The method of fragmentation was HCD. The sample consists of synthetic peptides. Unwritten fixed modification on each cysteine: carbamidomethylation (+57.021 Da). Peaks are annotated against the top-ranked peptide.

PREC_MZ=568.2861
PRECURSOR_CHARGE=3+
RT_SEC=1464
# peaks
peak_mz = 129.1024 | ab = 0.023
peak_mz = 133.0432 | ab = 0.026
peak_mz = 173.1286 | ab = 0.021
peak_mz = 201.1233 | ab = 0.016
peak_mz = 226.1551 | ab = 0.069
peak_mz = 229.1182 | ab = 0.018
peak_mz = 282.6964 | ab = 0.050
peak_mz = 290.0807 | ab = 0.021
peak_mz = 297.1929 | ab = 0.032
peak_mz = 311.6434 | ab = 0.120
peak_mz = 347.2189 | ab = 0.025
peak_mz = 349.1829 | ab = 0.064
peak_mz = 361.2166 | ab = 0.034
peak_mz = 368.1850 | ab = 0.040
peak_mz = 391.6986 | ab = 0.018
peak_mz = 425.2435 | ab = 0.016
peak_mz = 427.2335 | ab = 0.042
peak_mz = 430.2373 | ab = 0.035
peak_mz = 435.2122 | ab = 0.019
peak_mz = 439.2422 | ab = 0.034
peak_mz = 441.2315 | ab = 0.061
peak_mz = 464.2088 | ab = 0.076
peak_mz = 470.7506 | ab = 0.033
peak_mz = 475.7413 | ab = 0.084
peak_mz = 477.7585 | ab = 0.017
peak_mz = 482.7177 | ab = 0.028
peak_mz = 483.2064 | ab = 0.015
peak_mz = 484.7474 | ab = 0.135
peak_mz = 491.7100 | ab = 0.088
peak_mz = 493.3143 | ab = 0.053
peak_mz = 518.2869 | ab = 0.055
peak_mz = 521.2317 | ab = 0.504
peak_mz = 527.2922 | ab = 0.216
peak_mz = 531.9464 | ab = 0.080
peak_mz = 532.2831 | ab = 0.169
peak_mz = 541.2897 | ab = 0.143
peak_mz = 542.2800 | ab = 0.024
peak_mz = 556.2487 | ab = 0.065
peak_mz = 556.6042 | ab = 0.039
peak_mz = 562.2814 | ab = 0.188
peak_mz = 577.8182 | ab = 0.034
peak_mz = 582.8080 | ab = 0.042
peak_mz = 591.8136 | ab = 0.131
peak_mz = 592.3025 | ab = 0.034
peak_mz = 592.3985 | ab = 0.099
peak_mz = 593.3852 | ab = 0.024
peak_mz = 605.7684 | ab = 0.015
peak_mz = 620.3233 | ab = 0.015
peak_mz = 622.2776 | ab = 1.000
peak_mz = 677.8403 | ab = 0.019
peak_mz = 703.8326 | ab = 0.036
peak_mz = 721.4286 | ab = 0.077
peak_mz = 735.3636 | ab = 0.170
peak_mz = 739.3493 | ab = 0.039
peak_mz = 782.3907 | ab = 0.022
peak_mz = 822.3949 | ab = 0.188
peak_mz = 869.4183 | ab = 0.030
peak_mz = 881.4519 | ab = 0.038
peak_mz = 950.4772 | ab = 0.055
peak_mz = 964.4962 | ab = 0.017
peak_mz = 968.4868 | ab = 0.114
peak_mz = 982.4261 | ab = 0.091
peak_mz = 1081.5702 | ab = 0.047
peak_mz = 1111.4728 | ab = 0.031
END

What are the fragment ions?
133.0432 → immonium C(cam)
173.1286 → int(SI-CO)
201.1233 → int(SI)
226.1551 → b2
229.1182 → int(VE)
290.0807 → int(EC)
297.1929 → b3
311.6434 → y6^2
349.1829 → y3
361.2166 → b7^2
368.1850 → y7^2
441.2315 → b8^2
464.2088 → y4
475.7413 → b9-H2O^2
483.2064 → y9-NH3^2
484.7474 → b9^2
493.3143 → b5
521.2317 → y5
532.2831 → b10-H2O^2
541.2897 → b10^2
562.2814 → precursor-H2O^3
582.8080 → b11-H2O^2
591.8136 → b11^2
605.7684 → y11^2
620.3233 → b12^2
622.2776 → y6
677.8403 → b13^2
703.8326 → y13^2
721.4286 → b7
735.3636 → y7
739.3493 → y14^2
822.3949 → y8
881.4519 → b8
950.4772 → b9-H2O
968.4868 → b9
982.4261 → y9
1081.5702 → b10
1111.4728 → y10

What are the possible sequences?
1. PKAPVVECSITGDSSR	0.99

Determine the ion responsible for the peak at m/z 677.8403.
It is b13^2 at m/z 677.8403: the first 13 residues (PKAPVVECSITGD), charge 2+.

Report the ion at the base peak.
Assignment for m/z 622.2776: y6, i.e. the last 6 residues (TGDSSR), charge 1+.